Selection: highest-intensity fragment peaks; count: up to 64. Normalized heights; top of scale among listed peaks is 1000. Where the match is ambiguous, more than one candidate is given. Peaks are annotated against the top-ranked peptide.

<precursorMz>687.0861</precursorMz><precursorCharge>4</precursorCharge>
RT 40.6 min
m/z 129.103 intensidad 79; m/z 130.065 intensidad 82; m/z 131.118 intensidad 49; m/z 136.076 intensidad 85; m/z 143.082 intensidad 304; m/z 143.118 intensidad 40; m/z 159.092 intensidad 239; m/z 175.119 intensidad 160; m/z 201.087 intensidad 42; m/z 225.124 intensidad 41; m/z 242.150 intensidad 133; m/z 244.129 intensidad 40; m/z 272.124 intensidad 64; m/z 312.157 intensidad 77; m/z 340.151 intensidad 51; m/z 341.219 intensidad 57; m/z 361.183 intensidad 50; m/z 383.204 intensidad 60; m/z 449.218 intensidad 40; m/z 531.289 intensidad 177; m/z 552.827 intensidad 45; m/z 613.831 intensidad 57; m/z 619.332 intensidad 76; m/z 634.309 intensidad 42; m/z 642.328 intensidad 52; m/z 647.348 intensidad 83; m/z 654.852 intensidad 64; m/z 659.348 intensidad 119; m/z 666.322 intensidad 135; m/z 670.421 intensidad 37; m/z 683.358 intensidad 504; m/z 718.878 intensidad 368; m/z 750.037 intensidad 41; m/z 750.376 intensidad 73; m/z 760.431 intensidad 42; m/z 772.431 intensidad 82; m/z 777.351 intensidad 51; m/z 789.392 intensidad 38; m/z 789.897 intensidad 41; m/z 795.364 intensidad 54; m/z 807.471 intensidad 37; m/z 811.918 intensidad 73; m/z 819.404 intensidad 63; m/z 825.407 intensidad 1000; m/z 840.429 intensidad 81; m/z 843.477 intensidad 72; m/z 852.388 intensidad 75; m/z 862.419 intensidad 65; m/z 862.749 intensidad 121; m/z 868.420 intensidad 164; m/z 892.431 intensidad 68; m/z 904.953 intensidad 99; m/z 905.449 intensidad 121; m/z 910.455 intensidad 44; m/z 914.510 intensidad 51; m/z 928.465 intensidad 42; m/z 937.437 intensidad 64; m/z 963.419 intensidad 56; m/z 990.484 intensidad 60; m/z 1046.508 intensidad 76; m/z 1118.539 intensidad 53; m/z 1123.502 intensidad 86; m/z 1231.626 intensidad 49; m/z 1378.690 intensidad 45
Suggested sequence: unassigned
Observed mass: 2744.315 Da

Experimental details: organism=Homo sapiens. Recorded for this sample: material: lens fiber cells; extract: urea-insoluble fraction. Protease used: trypsin. Fragmentation: HCD; instrument: Q Exactive.